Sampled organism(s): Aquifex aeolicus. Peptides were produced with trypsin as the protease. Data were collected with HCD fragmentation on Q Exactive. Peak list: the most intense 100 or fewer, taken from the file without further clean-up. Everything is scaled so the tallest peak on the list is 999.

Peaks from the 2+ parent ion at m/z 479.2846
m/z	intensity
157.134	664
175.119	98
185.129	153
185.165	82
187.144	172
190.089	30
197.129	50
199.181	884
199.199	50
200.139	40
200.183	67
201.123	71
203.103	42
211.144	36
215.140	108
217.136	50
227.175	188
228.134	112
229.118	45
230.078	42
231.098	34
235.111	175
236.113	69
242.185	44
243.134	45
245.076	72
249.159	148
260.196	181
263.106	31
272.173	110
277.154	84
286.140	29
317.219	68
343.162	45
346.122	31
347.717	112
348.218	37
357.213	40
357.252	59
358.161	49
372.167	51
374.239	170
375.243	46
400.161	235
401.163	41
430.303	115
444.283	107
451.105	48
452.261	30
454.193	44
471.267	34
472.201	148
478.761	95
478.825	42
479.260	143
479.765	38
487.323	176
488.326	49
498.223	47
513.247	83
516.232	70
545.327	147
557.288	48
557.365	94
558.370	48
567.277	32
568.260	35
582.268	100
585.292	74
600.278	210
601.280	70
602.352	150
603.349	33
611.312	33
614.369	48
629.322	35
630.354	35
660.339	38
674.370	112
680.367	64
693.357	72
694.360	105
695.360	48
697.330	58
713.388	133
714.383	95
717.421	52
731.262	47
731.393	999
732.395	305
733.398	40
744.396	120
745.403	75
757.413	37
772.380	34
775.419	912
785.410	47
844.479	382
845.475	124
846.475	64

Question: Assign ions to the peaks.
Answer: y2 +LK at 260.20, y3 +N at 374.24, y4 +I at 487.32, y5 +D at 602.35, y6 +E at 731.39, y7 +I at 844.48, b2 +II at 227.18, y2-18 at 242.19, y3-17 at 357.21, y6-18 at 713.39, b6-18 at 680.37, a2 at 199.18, int(DIN) at 343.16, int(IED) at 358.16, int(EDIN) at 472.20, a2 isotope at 200.18, y3 isotope at 375.24, y4 isotope at 488.33, y6 isotope at 732.40, y6 2nd isotope at 733.40, y7 isotope at 845.48, y7 2nd isotope at 846.48

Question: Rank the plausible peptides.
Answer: IIEDINLK, probability 99%